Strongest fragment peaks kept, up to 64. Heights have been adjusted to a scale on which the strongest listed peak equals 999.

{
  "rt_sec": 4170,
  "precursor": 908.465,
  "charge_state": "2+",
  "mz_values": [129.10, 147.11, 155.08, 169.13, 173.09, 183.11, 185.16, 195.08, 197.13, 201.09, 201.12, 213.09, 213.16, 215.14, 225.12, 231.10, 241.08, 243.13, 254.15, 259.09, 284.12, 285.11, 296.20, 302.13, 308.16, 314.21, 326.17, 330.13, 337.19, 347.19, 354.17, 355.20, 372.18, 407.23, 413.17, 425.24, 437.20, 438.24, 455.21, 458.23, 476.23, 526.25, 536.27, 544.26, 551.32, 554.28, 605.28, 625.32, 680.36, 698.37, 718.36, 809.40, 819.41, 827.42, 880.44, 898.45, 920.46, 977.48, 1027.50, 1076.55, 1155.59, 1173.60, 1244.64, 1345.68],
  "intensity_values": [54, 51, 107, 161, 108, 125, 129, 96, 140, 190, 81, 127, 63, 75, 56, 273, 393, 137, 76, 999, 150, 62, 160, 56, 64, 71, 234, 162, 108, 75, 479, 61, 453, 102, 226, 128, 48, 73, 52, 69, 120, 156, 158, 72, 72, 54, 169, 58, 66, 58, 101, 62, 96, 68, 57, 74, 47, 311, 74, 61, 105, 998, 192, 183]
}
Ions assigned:
147.11	y1
347.19	y3
476.23	y4
605.28	y5
718.36	y6
819.41	y7
920.46	y8
977.48	y9
1076.55	y10
1173.60	y11
1244.64	y12
1345.68	y13
259.09	b2
372.18	b3
129.10	y1-H2O
458.23	y4-H2O
1155.59	y11-H2O
241.08	b2-H2O
354.17	b3-H2O
554.28	b5-H2O
625.32	b6-H2O
231.10	a2
155.08	internal-TA-H2O
169.13	internal-PV-CO
173.09	internal-TA
183.11	internal-VT-H2O
185.16	internal-LV-CO
197.13	internal-PV
201.09	internal-EA
201.12	internal-VT
213.16	internal-LV
215.14	internal-TL
225.12	internal-EL-H2O
243.13	internal-EL
254.15	internal-PVG
296.20	internal-LVT-H2O
314.21	internal-LVT
330.13	internal-EEA
Rank 1: EELVTAPVGTTLEEAEK
Certainty: firm, 99%
Modifications: none; Elemental formula: C78H130N18O31; Theoretical neutral mass: 1814.9149 Da; Bonds covered: 14 of 16; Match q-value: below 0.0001; Residues whose order the peaks leave open: A15-E16

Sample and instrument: Species: Priestia megaterium NBRC 15308 = ATCC 14581. The sample: strain: NBRC 15308 (ATCC 14581). Digestion was done with trypsin. Data were collected on Q Exactive.